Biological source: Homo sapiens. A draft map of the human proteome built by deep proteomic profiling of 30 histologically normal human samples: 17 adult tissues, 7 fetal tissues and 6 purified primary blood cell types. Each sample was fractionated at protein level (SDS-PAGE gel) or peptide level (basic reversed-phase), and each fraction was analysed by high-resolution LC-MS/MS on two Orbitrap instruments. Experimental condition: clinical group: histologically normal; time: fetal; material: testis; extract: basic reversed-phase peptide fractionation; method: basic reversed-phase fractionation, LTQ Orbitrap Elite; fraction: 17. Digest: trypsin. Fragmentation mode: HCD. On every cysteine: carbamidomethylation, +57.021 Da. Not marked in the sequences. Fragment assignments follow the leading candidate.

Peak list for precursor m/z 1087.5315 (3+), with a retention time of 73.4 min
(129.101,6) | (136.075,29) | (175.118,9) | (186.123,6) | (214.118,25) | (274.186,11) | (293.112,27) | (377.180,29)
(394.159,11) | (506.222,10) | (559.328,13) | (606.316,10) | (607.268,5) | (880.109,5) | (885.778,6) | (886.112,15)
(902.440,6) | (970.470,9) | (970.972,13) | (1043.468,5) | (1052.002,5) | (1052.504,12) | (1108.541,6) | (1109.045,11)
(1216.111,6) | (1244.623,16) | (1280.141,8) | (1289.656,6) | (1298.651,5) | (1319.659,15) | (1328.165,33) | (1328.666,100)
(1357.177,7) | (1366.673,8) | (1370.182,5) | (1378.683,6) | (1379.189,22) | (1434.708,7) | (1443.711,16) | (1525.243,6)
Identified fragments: y23^2 13C at 1328.666, y23^2 at 1328.165, Y immonium at 136.075, y23-NH3^2 at 1319.659, y4 at 559.328, y16^2 13C at 970.972, y17^2 13C at 1052.504, y2 at 274.186, y18^2 13C at 1109.045, int(YET) at 394.159, y16^2 at 970.470, y1 at 175.118, y11 at 1366.673, y25-NH3^2 at 1434.708, y24^2 at 1378.683, y18^2 at 1108.541, y17^2 at 1052.002, y24-NH3^2 at 1370.182
Potential peptides:
1) [Acetyl]-GIYETPAGTILYHAHLDIEAFTMDREVR - probable
Share of listed intensity explained: 55% | Backbone bonds with an ion: 9 of 27 | Protein's organism: Homo sapiens | Precursor neutral mass: 3259.573 Da | Residues the ladder does not order: G1-E4, P6-I10, H13-D17, I18-D24, R25-E26